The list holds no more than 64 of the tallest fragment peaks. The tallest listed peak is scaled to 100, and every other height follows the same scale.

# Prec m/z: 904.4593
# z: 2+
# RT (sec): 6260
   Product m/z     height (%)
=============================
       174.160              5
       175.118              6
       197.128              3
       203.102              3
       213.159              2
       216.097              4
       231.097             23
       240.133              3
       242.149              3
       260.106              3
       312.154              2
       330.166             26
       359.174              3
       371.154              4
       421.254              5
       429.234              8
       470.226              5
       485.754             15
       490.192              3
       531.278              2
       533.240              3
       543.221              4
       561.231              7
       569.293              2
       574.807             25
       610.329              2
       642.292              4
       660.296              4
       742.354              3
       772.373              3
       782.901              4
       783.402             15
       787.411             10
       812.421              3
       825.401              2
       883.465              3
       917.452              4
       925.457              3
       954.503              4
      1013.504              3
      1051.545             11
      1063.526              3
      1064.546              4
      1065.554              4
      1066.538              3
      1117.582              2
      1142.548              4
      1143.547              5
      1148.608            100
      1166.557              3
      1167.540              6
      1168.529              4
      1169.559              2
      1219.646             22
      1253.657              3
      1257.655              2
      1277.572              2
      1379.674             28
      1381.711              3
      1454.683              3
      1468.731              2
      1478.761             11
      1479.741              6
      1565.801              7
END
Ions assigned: 175.118 y1 | 421.254 y3 | 812.421 y6 | 883.465 y7 | 954.503 y8 | 1051.545 y9 | 1148.608 y10 | 574.807 y10++ | 1219.646 y11 | 610.329 y11++ | 1379.674 y12 | 231.097 b2 | 330.166 b3 | 429.234 b4 | 660.296 b6 | 312.154 b3-H2O | 642.292 b6-H2O | 203.102 a2 | 240.133 internal PAA | 260.106 internal VC(cam) | 359.174 internal VVC(cam)
Best match: TEVVC(cam)APPAAYIDFVR [0.99]
Calculated monoisotopic mass: 1806.8975 Da
Explained intensity: 60%
Cleavages seen: 11 of 15
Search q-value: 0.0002
Measured neutral mass: 1806.904 Da
Stretches of unproven order: T1-E2, Y11-D13, F14-V15

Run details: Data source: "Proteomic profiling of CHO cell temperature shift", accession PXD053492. The sample derives from Cricetulus griseus. The sample: strain: CHO-K1 (monoclonal antibody producing); material: cells; medium: SFM-II; treatment: temperature shift to 31 °C. Protease: trypsin. Instrument: Orbitrap Eclipse, HCD.